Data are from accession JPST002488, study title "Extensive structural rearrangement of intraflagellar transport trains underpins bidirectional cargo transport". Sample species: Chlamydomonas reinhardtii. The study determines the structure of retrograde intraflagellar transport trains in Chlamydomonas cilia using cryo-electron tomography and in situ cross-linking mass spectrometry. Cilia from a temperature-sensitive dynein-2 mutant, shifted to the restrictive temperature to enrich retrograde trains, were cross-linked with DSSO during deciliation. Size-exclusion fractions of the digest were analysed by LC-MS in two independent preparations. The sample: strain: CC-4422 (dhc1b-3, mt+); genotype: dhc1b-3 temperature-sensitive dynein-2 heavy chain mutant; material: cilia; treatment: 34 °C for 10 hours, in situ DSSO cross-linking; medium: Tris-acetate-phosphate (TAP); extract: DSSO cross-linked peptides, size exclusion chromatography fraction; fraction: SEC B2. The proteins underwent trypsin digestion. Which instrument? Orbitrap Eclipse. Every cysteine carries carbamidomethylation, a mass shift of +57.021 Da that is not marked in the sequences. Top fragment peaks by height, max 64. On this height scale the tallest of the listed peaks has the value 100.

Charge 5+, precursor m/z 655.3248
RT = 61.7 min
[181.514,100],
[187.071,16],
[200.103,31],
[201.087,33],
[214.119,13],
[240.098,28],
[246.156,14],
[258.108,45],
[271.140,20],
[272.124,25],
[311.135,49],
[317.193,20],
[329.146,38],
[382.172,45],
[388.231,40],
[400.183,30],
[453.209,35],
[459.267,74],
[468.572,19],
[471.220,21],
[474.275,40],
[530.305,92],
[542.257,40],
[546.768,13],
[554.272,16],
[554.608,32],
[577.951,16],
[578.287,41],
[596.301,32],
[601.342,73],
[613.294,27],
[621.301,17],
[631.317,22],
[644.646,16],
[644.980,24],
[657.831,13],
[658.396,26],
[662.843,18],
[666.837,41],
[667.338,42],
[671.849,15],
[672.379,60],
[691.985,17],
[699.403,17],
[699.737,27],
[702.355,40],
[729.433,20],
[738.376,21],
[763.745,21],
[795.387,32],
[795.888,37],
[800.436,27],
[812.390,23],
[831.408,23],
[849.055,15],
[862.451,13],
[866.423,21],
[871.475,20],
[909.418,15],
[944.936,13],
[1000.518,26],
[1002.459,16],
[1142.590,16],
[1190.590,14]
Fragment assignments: y6 530.31, y5 459.27, y7 601.34, y8 672.38, b3-H2O 311.14, b4-H2O 382.17, b2 258.11, b16++ isotope 667.34, b16++ 666.84, b17++ 702.36, b6 542.26, y4 388.23, b3 329.15, b19++ isotope 795.89, b5-H2O 453.21, int(AE) 201.09, b19++ 795.39, int(QA) 200.10, b4 400.18, b2-H2O 240.10, y9 800.44, y11 1000.52, int(AAE) 272.12, b10 812.39, b15++ 631.32, b5 471.22, b21++ 866.42, int(QAA) 271.14, y10 871.48, y3 317.19, int(AD) 187.07, y13 1142.59, b14 1190.59, y2 246.16, int(AAA) 214.12, b16-H2O++ 657.83
Match: EQAAAAGAAAAHAVAAAADAAEAQAAAEAQAAAAAAAR
Confidence in the match: 99%
Alternative assignments: none close
Mods: none; Molecular formula: C134H218N46O50; Monoisotopic mass: 3271.5930 Da; Matched intensity: 64%; Bond coverage: 23 of 37; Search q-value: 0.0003; Measured neutral mass: 3271.588 Da